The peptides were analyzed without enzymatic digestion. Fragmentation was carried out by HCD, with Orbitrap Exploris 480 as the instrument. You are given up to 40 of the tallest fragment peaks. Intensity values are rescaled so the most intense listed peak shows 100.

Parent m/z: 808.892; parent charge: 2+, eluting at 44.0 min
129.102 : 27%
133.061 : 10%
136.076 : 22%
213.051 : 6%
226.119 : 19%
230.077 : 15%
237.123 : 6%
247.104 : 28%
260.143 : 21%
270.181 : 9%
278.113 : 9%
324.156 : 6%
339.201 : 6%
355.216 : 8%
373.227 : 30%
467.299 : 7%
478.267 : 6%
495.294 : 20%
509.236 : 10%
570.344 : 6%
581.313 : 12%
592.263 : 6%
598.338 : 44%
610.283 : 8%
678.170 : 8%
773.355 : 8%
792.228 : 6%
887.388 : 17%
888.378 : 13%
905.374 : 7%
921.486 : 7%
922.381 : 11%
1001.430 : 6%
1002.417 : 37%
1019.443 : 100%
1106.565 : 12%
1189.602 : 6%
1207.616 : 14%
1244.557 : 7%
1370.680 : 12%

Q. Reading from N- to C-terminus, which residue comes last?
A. Asparagine, written N.

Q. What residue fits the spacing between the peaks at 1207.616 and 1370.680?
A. With a residue mass of 163.063, tyrosine (Y) matches the gap of 163.064.

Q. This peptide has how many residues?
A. Residues: 14.

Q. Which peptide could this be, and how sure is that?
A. {"MKLPQPPEGQTYNN": "99%"}

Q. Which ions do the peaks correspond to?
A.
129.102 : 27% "?"
133.061 : 10% "y1+"
136.076 : 22% "Y immonium"
213.051 : 6% "?"
226.119 : 19% "int(PQ)"
230.077 : 15% "y2-NH3+"
237.123 : 6% "?"
247.104 : 28% "y2+"
260.143 : 21% "b2+"
270.181 : 9% "?"
278.113 : 9% "int(YN)"
324.156 : 6% "int(PPE)"
339.201 : 6% "int(LPQ)"
355.216 : 8% "b3-H2O+"
373.227 : 30% "b3+"
467.299 : 7% "int(KLPQ)"
478.267 : 6% "?"
495.294 : 20% "?"
509.236 : 10% "int(PPEGQ)"
570.344 : 6% "a5+"
581.313 : 12% "b5-NH3+"
592.263 : 6% "?"
598.338 : 44% "b5+"
610.283 : 8% "int(PPEGQT)"
678.170 : 8% "?"
773.355 : 8% "?"
792.228 : 6% "?"
887.388 : 17% "?"
888.378 : 13% "?"
905.374 : 7% "?"
921.486 : 7% "b8+"
922.381 : 11% "?"
1001.430 : 6% "y9-H2O+"
1002.417 : 37% "y9-NH3+"
1019.443 : 100% "y9+"
1106.565 : 12% "b10+"
1189.602 : 6% "b11-H2O+"
1207.616 : 14% "b11+"
1244.557 : 7% "y11+"
1370.680 : 12% "b12+"